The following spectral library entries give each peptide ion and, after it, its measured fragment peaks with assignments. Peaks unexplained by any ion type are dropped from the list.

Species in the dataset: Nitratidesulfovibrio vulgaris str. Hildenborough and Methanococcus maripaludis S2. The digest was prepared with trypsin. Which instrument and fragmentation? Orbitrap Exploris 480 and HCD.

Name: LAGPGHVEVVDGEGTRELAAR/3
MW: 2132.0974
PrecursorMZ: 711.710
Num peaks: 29
110.072 17 imm H
157.134 16 a_2
175.120 25 y_1
185.129 16 b_2
292.143 8 internal-PGH
349.164 11 internal-GPGH
437.251 24 y_8^2+
505.289 12 a_6
530.283 85 y_10^2+
533.284 20 b_6
631.329 40 y_18^3+
631.662 89 y_18^3+ isotope
637.331 12 y_12^2+
637.830 12 y_12^2+ isotope
650.337 67 y_19^3+
686.866 18 y_13^2+
687.370 20 y_13^2+ isotope
706.041 34 prec-NH3^3+
751.388 60 y_14^2+
751.888 79 y_14^2+ isotope
800.922 69 y_15^2+
801.422 100 y_15^2+ isotope
869.456 19 y_16^2+
869.953 32 y_16^2+ isotope
897.961 14 y_17^2+
898.467 28 y_17^2+ isotope
975.003 21 y_19^2+
975.500 47 y_19^2+ isotope
1074.566 11 b_11
Assignment confidence: secure, 99%

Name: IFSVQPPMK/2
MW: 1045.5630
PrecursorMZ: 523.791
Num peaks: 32
101.071 2 imm Q
120.081 44 imm F
129.103 2 y_1-H2O
147.114 2 y_1
159.113 2 internal-SV-CO
187.109 2 internal-SV
207.114 2 internal-FS-CO
228.136 2 internal-VQ
233.165 59 a_2
235.108 2 internal-FS
261.160 15 b_2
278.153 1 y_2
315.168 4 internal-SVQ
326.153 3 internal-PPM
330.182 4 b_3-H2O
348.192 4 b_3
375.207 8 y_3
412.221 2 internal-SVQP
429.250 1 b_4-H2O
454.251 6 y_4-H2O
458.242 2 y_8-H2O^2+
462.235 2 internal-FSVQ
472.260 100 y_4
514.782 1 prec-H2O^2+
583.293 12 y_5-NH3
600.320 10 y_5
699.387 8 y_6
768.407 1 y_7-H2O
769.390 2 y_7-NH3
786.420 91 y_7
915.475 7 y_8-H2O
933.487 35 y_8
Assignment confidence: secure, 99%

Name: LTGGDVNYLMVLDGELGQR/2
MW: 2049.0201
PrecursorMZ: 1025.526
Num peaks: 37
101.072 8 imm Q
136.076 31 imm Y
143.119 7 internal-LG-CO
171.114 8 internal-LG
175.120 19 y_1
185.165 8 internal-VL-CO
187.145 14 a_2
197.130 7 b_2-H2O
213.161 6 internal-VL
215.140 18 b_2
249.161 23 internal-YL-CO
254.151 6 b_3-H2O
277.157 15 internal-YL
286.142 7 internal-LDG
331.128 14 internal-TGGD
360.203 12 y_3
391.199 7 internal-NYL
426.204 9 b_5-H2O
444.211 13 b_5
473.287 18 y_4
515.282 7 a_6
525.270 10 b_6-H2O
543.282 11 b_6
640.299 12 b_7-NH3
657.327 12 b_7
659.351 54 y_6
774.380 41 y_7
803.364 13 b_8-NH3
820.384 20 b_8
887.464 81 y_8
915.463 10 b_9-H2O
986.531 69 y_9
1117.573 100 y_10
1230.659 80 y_11
1393.726 37 y_12
1507.762 44 y_13
1606.842 8 y_14
Assignment confidence: secure, 99%

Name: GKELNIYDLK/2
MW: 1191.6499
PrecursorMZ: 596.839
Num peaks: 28
129.103 100 y_1-H2O
130.087 12 y_1-NH3
136.076 7 imm Y
147.113 26 y_1
169.098 8 b_2-NH3
186.125 39 b_2
228.135 5 internal-LN
242.188 5 y_2-H2O
260.198 46 y_2
297.157 11 b_3-H2O
315.168 19 b_3
357.176 6 internal-ELN
375.226 12 y_3
428.253 9 b_4
506.228 6 internal-NIYD
525.270 6 b_5-NH3
538.290 20 y_4
568.328 5 y_9^2+
587.828 6 prec-H2O^2+
588.322 7 prec-NH3^2+
651.375 12 y_5
655.380 9 b_6
765.419 32 y_6
878.503 38 y_7
933.474 27 b_8
989.534 9 y_8-H2O
1007.546 62 y_8
1046.558 5 b_9
Assignment confidence: secure, 99%

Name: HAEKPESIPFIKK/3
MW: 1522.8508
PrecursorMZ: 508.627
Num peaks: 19
110.071 35 imm H
129.102 100 y_1-H2O
130.086 23 y_1-NH3
147.113 37 y_1
209.104 16 b_2
275.209 22 y_2
316.710 12 y_5^2+
338.144 7 b_3
358.213 11 internal-IPF
381.183 13 b_7-H2O^2+
390.190 11 b_7^2+
437.724 9 b_8-H2O^2+
446.730 12 b_8^2+
466.241 8 b_4
559.787 8 b_10-H2O^2+
568.792 15 b_10^2+
632.414 49 y_5
892.456 13 b_8
1058.637 9 y_9
Assignment confidence: secure, 99%

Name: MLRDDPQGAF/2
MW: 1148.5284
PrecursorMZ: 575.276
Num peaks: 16
101.072 29 imm Q
104.053 51 imm M
120.081 85 imm F
166.087 98 y_1
217.138 30 a_2
237.124 21 y_2
428.705 24 b_7^2+
429.205 25 b_7^2+ isotope
448.702 31 b_8-NH3^2+
457.214 48 b_8^2+
631.289 100 b_5
728.338 16 b_6
856.402 52 b_7
913.424 62 b_8
956.459 20 a_9
984.459 38 b_9
Assignment confidence: secure, 99%